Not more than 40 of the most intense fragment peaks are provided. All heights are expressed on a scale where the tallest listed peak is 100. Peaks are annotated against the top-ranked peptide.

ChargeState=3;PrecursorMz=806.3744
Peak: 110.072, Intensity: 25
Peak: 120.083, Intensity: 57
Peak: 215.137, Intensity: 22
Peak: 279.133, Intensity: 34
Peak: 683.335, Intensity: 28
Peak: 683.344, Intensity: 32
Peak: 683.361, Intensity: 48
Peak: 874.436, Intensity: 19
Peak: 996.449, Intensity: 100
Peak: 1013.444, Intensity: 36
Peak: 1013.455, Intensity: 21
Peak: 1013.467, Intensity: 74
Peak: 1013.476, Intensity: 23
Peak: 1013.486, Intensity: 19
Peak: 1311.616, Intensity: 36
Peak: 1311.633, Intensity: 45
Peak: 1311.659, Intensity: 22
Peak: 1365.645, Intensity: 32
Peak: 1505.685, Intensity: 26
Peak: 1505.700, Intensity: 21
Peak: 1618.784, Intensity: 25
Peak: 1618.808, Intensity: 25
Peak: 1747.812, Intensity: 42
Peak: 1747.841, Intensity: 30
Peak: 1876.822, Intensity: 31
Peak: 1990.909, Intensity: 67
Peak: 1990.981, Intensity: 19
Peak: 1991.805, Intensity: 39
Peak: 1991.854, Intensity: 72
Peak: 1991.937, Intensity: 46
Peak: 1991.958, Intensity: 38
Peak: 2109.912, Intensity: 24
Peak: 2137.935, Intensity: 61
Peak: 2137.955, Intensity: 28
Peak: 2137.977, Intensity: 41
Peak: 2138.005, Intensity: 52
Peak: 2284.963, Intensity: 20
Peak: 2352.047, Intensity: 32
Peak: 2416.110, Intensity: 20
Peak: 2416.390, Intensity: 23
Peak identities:
y2 +M[Oxidation]L 279.133
b6 683.344
b9 +SQD 1013.467
b12 +LGQ 1311.633
b14 +HG 1505.700
b15 +L 1618.784
b16 +E 1747.841
b16(2+) 874.436
b18 +ED 1991.937
b18(2+) 996.449
y2-CH4SO 215.137
imm H 110.072
imm F 120.083
Candidate peptides:
1. RNLPSDSQDLGQHGLEEDFM[Oxidation]L (highly likely, 90%)
Modified residues: oxidation on M20; Elemental formula: C101H157N29O38S; Theoretical neutral mass: 2416.0965 Da; Intensity explained: 36%; Bonds covered: 8 of 20; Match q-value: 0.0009; Taxon: Homo sapiens; Precursor neutral mass: 2416.101 Da

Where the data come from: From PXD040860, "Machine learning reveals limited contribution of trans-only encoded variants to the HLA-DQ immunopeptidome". Derived from Homo sapiens. No protease was added before measurement. Instrument of acquisition: TripleTOF 5600.